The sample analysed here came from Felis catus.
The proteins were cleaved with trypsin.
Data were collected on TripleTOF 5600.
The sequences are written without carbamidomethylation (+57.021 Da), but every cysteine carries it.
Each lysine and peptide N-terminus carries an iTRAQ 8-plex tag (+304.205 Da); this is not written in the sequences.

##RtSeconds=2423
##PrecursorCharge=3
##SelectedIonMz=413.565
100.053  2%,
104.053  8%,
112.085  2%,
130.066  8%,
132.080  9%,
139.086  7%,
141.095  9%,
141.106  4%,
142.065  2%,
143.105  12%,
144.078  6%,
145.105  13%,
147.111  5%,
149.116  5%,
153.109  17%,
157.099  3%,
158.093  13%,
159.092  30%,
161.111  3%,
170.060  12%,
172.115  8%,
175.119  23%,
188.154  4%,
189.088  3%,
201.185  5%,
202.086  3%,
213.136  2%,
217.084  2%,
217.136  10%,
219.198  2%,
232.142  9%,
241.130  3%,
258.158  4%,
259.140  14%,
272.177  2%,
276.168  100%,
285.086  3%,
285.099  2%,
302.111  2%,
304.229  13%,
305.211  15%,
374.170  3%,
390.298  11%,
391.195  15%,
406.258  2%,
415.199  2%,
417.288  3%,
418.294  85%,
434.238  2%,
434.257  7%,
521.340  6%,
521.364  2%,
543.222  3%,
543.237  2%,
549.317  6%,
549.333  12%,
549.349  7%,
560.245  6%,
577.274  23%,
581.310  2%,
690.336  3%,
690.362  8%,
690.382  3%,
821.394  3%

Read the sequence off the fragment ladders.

The precursor sits at m/z 413.565 with charge 3+, so the neutral mass is 1237.673 Da.

Reading the y ions from the C-terminus, with water plus a proton (19.018) as the start:
y1 175.119: +156.101 = R
y2 276.168: +101.049 = T
y3 391.195: +115.027 = D
y4 577.274: +186.079 = W
y5 690.362: +113.088 = L/I
y6 821.394: +131.032 = M
Delta (MH+ - last y): 417.29 = L/I with the terminal +304.21

The b series is read from the N-terminus and starts from a proton (1.007):
b1 418.294: +417.287 = L/I with the terminal +304.21
b2 549.333: +131.039 = M

LMIWDTR matches; calculated mass 1237.680 Da. Caveat: nothing in these steps tells L from I.

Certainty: confident
Assignments: 104.053 imm(M) | 158.093 y1-NH3 | 159.092 imm(W) | 175.119 y1 | 189.088 internal-DT-CO | 217.084 internal-DT | 258.158 y2-H2O | 259.140 y2-NH3 | 276.168 y2 | 302.111 internal-WD | 305.211 tag ion | 374.170 y3-NH3 | 390.298 a1 | 391.195 y3 | 415.199 internal-IWD | 418.294 b1 | 521.340 a2 | 549.333 b2 | 560.245 y4-NH3 | 577.274 y4 | 690.362 y5 | 821.394 y6